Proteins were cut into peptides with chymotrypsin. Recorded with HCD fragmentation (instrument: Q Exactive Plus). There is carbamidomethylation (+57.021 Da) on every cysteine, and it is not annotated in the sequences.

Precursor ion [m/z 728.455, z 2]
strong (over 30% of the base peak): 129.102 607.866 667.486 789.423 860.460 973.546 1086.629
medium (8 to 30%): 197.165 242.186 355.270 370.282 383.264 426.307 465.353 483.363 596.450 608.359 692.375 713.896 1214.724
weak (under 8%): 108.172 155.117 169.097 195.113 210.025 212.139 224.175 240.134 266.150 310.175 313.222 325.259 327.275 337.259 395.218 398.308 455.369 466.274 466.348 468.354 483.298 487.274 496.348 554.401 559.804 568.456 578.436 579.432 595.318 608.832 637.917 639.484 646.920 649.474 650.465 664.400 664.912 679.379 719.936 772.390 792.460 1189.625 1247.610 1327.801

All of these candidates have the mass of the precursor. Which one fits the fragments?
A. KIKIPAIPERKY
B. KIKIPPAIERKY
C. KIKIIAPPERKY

Final answer: C, KIKIIAPPERKY. Match counts for b and y ions: 15 for A, 14 for B and 20 for C.

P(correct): 0.99
What each peak is: 789.423 -> y6 | 973.546 -> y8 | 860.460 -> y7 | 1086.629 -> y9 | 667.486 -> b6 | 607.866 -> y10(2+) | 465.353 -> b4-H2O | 596.450 -> b5 | 242.186 -> b2 | 483.363 -> b4 | 1214.724 -> y10 | 370.282 -> b3 | 355.270 -> int(IKI) | 692.375 -> y5 | 426.307 -> int(KIIA) | 637.917 -> b11(2+) | 224.175 -> b2-H2O | 568.456 -> a5 | 664.400 -> y11(2+) | 455.369 -> a4 | 466.274 -> y3 | 266.150 -> int(APP) | 719.936 -> precursor-NH3(2+) | 578.436 -> b5-H2O | 595.318 -> y4 | 649.474 -> b6-H2O | 772.390 -> y6-NH3 | 169.097 -> int(AP) | 195.113 -> int(PP) | 1327.801 -> y11 | 468.354 -> int(IKII) | 650.465 -> b6-NH3 | 395.218 -> y6(2+) | 310.175 -> y2 | 487.274 -> y8(2+)